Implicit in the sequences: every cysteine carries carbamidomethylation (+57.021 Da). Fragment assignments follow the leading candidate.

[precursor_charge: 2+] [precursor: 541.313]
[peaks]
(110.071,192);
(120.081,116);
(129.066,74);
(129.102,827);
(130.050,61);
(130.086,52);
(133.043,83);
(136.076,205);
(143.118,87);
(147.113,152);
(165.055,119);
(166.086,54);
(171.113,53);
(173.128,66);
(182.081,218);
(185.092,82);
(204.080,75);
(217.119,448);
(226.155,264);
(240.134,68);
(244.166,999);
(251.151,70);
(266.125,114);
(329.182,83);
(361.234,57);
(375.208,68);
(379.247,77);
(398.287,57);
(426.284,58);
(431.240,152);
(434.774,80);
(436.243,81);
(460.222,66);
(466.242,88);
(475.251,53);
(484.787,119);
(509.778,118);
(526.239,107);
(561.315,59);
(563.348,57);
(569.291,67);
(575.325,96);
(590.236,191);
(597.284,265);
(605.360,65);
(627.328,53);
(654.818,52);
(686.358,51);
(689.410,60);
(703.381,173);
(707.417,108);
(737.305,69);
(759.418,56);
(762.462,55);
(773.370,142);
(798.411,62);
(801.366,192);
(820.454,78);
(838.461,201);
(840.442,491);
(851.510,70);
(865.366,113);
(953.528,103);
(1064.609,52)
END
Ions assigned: 147.11: y1 +K | 244.17: y2 +P | 375.21: y3 +M | 575.33: y5 +SL | 703.38: y6 +Q | 840.44: y7 +H | 953.53: y8 +L | 379.25: b3 +KLH | 707.42: b6 +QSL | 838.46: b7 +M | 129.10: y1-18 | 130.09: y1-17 | 226.16: y2-18 | 686.36: y6-17 | 361.23: b3-18 | 689.41: b6-18 | 820.45: b7-18 | 329.18: QSL internal | 460.22: QSLM internal | 466.24: LHQS internal | 110.07: immonium H
Likeliest peptide: KLHQSLMPK (99%)
Modified residues: none
Molecular formula: C48H84N14O12S
Cleavages seen: 7 of 8
Protein match: Synaptonemal complex protein 4 (syp-4, Q9N5K3)
Observed mass: 1080.611 Da
Residues whose order the peaks leave open: S5-L6

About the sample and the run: Organism of origin: Caenorhabditis elegans. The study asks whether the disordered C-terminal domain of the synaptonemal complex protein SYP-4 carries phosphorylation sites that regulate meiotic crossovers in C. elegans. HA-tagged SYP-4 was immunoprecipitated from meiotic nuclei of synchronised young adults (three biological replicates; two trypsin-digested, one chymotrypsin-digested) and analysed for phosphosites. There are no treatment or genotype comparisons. Sample conditions: strain: syp-4::ha(ie29); gfp::cosa-1(meIs8); genotype: HA-tagged SYP-4, GFP-tagged COSA-1; material: meiotic nuclei from germline; time: young adult (48 hours after L1); medium: peptone-enriched nematode growth medium with E. coli OP50; treatment: bait: anti-HA antibody (SYP-4::HA); extract: anti-HA immunoprecipitation, in-gel digestion. Protease used: chymotrypsin.